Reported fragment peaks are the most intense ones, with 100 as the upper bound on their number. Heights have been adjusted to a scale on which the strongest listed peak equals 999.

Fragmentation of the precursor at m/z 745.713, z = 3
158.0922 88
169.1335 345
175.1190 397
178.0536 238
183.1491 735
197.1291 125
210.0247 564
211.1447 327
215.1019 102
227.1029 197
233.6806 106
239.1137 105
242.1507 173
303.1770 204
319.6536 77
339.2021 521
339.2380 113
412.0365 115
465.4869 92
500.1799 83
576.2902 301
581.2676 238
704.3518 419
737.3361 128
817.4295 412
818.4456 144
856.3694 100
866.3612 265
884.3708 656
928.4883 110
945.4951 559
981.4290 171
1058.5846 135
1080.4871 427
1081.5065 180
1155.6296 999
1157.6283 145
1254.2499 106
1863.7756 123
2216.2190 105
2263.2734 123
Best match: VDTHQSSEPVPLQLQC(cam)LQR
Conf.: 99%
Runners-up: none found
Elemental formula: C94H155N29O32S | Calculated mass: 2234.1114 Da | Backbone bonds with an ion: 12 of 18 | Protein match: G domain-containing protein (LtaPh_3009700, A0A640KLT9) | Taxon: Leishmania tarentolae | Neutral mass: 2234.117 Da
Ion assignments: y9 = 1155.63 | PL-CO internal = 183.15 | b8 = 884.37 | y7 = 945.50 | PLQ internal = 339.20 | b10 = 1080.49 | y5 = 704.35 | y6 = 817.43 | y1 = 175.12 | PV-CO internal = 169.13 | PL internal = 211.14 | y4 = 576.29 | b8-H2O = 866.36 | b5 = 581.27 | y2 = 303.18 | EP internal = 227.10 | LQ internal = 242.15 | b9 = 981.43 | y8 = 1058.58 | PV internal = 197.13 | TH internal = 239.11 | b2 = 215.10 | y1-NH3 = 158.09

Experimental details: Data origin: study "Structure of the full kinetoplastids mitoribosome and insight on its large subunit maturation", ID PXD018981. Organisms in this study: Leishmania tarentolae and Trypanosoma cruzi cruzi. Protease: trypsin. Run on Q Exactive, fragmented with HCD.